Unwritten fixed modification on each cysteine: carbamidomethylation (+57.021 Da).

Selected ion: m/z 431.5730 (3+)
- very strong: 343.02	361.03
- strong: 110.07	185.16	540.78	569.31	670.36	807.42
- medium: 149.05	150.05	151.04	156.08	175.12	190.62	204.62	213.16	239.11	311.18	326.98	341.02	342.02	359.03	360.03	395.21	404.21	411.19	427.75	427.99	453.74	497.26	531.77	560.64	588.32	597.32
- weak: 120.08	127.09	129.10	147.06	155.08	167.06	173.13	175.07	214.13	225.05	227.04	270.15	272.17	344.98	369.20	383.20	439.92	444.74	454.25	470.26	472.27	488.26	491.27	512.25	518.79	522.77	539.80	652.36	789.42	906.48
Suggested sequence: VLSSVHTHSAVR (prob. 0.99)
Molecular formula: C55H93N19O17; Intensity explained: 46%; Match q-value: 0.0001; Taxon: Bos taurus; Observed mass: 1291.697 Da; Residues the ladder does not order: H8-V11
Ion assignments:
mz,ion
175.12,y1
569.31,y5
670.36,y6
807.42,y7
404.21,y7 2+
906.48,y8
453.74,y8 2+
497.26,y9 2+
540.78,y10 2+
597.32,y11 2+
213.16,b2
652.36,y6-H2O
789.42,y7-H2O
395.21,y7-H2O 2+
444.74,y8-H2O 2+
488.26,y9-H2O 2+
531.77,y10-H2O 2+
588.32,y11-H2O 2+
185.16,a2
175.07,int(SS)
239.11,int(HT)
411.19,int(SSVH)
110.07,H immonium

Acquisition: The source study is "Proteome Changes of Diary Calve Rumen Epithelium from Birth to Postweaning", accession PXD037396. The sample derives from Bos taurus. Conditions of this sample: strain: Holstein; material: rumen epithelium. Protease for the digest: trypsin. Fragmentation by HCD; spectra measured on Q Exactive HF.